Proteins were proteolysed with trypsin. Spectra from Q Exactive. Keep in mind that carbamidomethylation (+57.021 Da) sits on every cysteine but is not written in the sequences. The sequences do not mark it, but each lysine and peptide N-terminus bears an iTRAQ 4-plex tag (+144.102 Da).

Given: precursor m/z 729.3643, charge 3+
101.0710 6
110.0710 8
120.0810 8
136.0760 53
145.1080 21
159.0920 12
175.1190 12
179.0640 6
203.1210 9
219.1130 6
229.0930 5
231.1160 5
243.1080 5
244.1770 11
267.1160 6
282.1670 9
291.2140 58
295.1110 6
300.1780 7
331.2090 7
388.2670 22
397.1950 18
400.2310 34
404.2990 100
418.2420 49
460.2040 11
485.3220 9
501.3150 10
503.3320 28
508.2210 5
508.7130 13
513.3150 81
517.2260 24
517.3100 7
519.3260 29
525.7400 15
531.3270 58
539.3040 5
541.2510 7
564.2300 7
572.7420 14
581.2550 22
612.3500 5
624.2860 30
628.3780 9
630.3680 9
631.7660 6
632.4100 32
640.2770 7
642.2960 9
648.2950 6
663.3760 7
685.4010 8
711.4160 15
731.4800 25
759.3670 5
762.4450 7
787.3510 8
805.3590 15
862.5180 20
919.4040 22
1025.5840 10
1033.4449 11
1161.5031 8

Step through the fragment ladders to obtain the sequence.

A neutral mass of 2185.071 Da follows from the precursor at m/z 729.3643 with charge 3+.

Reading the y ions from the C-terminus, with water plus a proton (19.018) as the start:
y1 291.2140: +272.1962 = K(+144.10)
y2 404.2990: +113.0850 = L/I
y3 519.3260: +115.0270 = D
y4 632.4100: +113.0840 = L/I
y5 731.4800: +99.0700 = V
y6 862.5180: +131.0380 = M
y7 1025.5840: +163.0660 = Y
Taking the last y ion from MH+ leaves 1160.49 = a gap, left open

For the b series, read from the N-terminus and start from a proton (1.007):
b1 282.1670: +281.1597 = H with the terminal +144.10
b2 397.1950: +115.0280 = possibly D
b4 541.2510: +144.0560 = a gap that could be G + S
b5 642.2960: +101.0450 = T
b6 805.3590: +163.0630 = Y
b7 919.4040: +114.0450 = N
b8 1033.4449: +114.0409 = N
b9 1161.5031: +128.0582 = Q

That gives H[gap 115.0280][gap 144.0560]TYNNQYMVLDLK; these steps do not settle the rest. Any L could be I.

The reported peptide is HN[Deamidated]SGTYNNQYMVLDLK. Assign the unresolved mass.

115.0280: N[Deamidated], 115.027 by calculation
144.0560: SG, 144.053 by calculation
The peptide's calculated mass is 2185.072 Da.

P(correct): 98%
Ions assigned: immonium Q 101.07; immonium H 110.07; immonium Y 136.08; whole tag 145.11; internal MV-CO 203.12; internal NN 229.09; internal MV 231.12; internal NQ 243.11; internal YM-CO 267.12; b1 282.17; y1 291.21; internal YM 295.11; b2 397.20; y2 404.30; b7(2+) 460.20; y3-H2O 501.32; b8-H2O(2+) 508.22; b8-NH3(2+) 508.71; b8(2+) 517.23; y3 519.33; b4 541.25; b9-NH3(2+) 572.74; b9(2+) 581.26; b5-H2O 624.29; y4 632.41; b5 642.30; y5 731.48; b6-H2O 787.35; b6 805.36; y6 862.52; b7 919.40; y7 1025.58; b8 1033.44; b9 1161.50